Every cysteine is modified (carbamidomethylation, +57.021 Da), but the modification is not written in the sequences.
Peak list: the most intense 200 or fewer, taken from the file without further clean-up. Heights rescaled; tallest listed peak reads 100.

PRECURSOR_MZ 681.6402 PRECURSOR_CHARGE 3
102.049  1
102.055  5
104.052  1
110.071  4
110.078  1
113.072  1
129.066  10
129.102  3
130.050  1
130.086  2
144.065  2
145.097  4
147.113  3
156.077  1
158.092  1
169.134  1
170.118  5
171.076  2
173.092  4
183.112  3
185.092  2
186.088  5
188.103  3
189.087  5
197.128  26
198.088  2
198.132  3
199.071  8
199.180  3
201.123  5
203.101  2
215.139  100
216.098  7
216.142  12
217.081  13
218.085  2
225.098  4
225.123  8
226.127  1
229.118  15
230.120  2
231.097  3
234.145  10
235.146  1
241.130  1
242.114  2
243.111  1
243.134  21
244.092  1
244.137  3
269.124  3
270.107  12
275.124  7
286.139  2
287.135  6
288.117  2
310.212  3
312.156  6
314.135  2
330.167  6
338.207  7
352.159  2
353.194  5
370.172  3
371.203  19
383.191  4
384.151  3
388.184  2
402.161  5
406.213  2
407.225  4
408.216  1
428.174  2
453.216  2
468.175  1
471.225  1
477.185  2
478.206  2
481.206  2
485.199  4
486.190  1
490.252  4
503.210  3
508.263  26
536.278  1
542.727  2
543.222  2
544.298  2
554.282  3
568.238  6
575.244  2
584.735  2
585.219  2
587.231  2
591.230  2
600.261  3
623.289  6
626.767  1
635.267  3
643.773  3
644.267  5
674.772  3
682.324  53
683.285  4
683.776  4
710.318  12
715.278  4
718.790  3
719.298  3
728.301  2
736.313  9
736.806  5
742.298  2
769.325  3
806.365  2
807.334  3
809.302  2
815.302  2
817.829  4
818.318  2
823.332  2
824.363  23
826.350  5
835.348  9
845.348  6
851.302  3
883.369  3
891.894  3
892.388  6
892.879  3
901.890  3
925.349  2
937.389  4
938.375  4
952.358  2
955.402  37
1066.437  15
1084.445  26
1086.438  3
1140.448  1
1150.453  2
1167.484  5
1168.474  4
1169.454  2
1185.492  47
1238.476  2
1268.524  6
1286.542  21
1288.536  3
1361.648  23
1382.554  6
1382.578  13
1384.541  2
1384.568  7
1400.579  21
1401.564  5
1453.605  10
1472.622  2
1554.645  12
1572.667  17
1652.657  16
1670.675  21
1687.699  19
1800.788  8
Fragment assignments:
y_1 +K 147.11
y_2 +S 234.15
y_3 +H 371.20
y_4 +H 508.26
y_5 +D 623.29
y_6 +S 710.32
y_7 +N 824.36
y_8 +M 955.40
y_8++ 478.21
y_9 +E 1084.45
y_9++ 542.73
y_10 +T 1185.49
y_11 +T 1286.54
y_11++ 643.77
y_12 +N 1400.58
y_13++ +A 736.31
y_14 +T 1572.67
y_15 +D 1687.70
y_16 +I 1800.79
b_2 +EI 243.13
y_1-H2O 129.10
y_1-NH3 130.09
y_3-H2O 353.19
y_4-H2O 490.25
y_7-NH3 807.33
y_8-H2O 937.39
y_8-NH3 938.38
y_9-H2O 1066.44
y_10-H2O 1167.48
y_10-NH3++ 584.74
y_11-H2O 1268.52
y_11-NH3++ 635.27
y_12-H2O 1382.58
y_13-H2O 1453.61
y_14-H2O 1554.65
y_15-NH3 1670.68
y_15-H2O++ 835.35
y_16-H2O++ 891.89
y_16-NH3++ 892.39
b_2-H2O 225.12
b_3-H2O 338.21
b_5-H2O 554.28
a_1 102.06
a_2 215.14
int(TA-CO) 145.10
int(AN-CO) 158.09
int(TA) 173.09
int(TT-H2O) 185.09
int(AN) 186.09
int(NT-CO) 188.10
int(DT-CO) 189.09
int(NT-H2O) 198.09
int(DT-H2O) 199.07
int(ID-CO) 201.12
int(TT) 203.10
int(NT) 216.10
int(DT) 217.08
int(HS) 225.10
int(ID) 229.12
int(TE) 231.10
int(TAN-H2O) 269.12
int(DTA-H2O) 270.11
int(HH) 275.12
int(TAN) 287.14
int(DTA) 288.12
int(IDT-H2O) 312.16
int(IDT) 330.17
int(TANT) 388.18
int(DTAN) 402.16
int(SDHH) 477.19
imm M 104.05
imm H 110.07
a_2 isotope 216.14
int(DT) isotope 218.09
b_2-H2O isotope 226.13
int(ID) isotope 230.12
y_2 isotope 235.15
b_2 isotope 244.14
Peptide: EIIDTANTTEMNSDHHSK
Match confidence: confident
Mods: none | Elemental formula: C82H131N25O34S | Calculated monoisotopic mass: 2041.9011 Da | Explained intensity: 69% | Bond coverage: 16 of 17 | Observed mass: 2041.899 Da

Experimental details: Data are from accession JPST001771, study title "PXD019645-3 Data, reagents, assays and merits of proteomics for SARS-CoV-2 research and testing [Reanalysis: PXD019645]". Sample conditions: material: cells. Protease for the digest: trypsin. Mass spectrometer used: Orbitrap Fusion Lumos.